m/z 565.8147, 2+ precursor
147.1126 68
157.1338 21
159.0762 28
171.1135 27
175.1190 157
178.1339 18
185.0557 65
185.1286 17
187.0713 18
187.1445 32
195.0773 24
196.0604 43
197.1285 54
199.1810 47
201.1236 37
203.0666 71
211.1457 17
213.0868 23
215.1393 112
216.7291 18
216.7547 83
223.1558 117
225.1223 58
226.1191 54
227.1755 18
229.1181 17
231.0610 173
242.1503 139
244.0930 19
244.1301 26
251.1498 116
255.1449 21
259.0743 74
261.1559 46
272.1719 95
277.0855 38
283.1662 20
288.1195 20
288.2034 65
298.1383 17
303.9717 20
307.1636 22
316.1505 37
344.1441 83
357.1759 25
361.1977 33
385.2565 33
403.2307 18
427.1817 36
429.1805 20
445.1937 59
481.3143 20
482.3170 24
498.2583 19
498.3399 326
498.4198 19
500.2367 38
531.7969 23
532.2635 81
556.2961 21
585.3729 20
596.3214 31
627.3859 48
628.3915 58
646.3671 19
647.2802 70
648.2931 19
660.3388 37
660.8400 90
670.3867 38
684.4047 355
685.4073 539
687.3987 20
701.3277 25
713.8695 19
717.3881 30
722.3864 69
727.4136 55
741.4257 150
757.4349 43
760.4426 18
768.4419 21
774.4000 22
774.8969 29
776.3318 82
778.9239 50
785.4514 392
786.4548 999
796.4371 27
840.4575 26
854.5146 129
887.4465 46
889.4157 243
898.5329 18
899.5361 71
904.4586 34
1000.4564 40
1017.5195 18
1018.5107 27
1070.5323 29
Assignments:
175.1190: y1 +R
585.3729: y5
904.4586: y8 +M(+15.99)GD
227.1755: b2 +LL
840.4575: y8-CH4SO
199.1810: a2
Top hit: LLM(+15.99)GDLTPVR (0.65); alternatively anything else (0.35)
Observed mass: 1129.615 Da
Looks chimeric with: DDITGEPLIR (2+, m/z 564.80): b2 231.0610, y2 288.2034, b3 344.1441, b4 445.1937, y4 498.3399, y5 627.3859, y6 684.4047, y7 785.4514, y8 898.5329

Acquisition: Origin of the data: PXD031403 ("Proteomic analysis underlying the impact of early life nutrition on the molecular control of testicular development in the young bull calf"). Derived from Bos taurus. The sample: material: testes parenchyma. Protease for the digest: trypsin. Peptides were fragmented with HCD and the spectra were recorded on Q Exactive.